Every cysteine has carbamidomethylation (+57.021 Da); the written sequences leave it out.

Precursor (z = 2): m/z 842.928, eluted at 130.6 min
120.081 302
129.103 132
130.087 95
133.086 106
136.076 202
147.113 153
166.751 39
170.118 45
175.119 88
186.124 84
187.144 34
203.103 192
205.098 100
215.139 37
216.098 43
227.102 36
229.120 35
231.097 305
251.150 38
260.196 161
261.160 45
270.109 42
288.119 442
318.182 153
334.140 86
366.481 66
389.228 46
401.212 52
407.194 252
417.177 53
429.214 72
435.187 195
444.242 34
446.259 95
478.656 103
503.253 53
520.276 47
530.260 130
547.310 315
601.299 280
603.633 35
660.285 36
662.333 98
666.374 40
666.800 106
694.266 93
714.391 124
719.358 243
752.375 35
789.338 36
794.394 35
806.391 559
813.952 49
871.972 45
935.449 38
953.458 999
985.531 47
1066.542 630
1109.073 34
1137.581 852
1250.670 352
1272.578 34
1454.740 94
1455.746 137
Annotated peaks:
y1 147.11
y2 260.20
y4 446.26
y5 547.31
y6 662.33
y7 719.36
y8 806.39
y9 953.46
y10 1066.54
y11 1137.58
y12 1250.67
y14 1454.74
b2 231.10
b3 288.12
b4 435.19
y1-H2O 129.10
y1-NH3 130.09
y9-H2O 935.45
b3-H2O 270.11
b4-H2O 417.18
b5-H2O 530.26
b6-H2O 601.30
a2 203.10
a4 407.19
int. GF 205.10
int. FL 261.16
int. GFL 318.18
int. Q[Deamidated]GF 334.14
F immonium 120.08
y14 M+1 1455.75
Plausible peptides: {"TQ[Deamidated]GFLALFSGDTGEIK": 0.99}
Modifications: deamidation on Q2; Monoisotopic mass: 1683.8356 Da; Stretches of unproven order: T1-Q2, G13-E14

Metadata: Sample species: Homo sapiens. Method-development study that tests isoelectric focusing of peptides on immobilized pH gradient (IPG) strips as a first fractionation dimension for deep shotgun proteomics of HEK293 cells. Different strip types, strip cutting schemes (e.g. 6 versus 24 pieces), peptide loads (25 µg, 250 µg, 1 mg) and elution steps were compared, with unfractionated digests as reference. Sample conditions: run type: fraction series; strain: HEK293; material: cells; dose: 25 µg peptide; fraction: 02. For digestion, trypsin was used. Method used for fragmentation: HCD.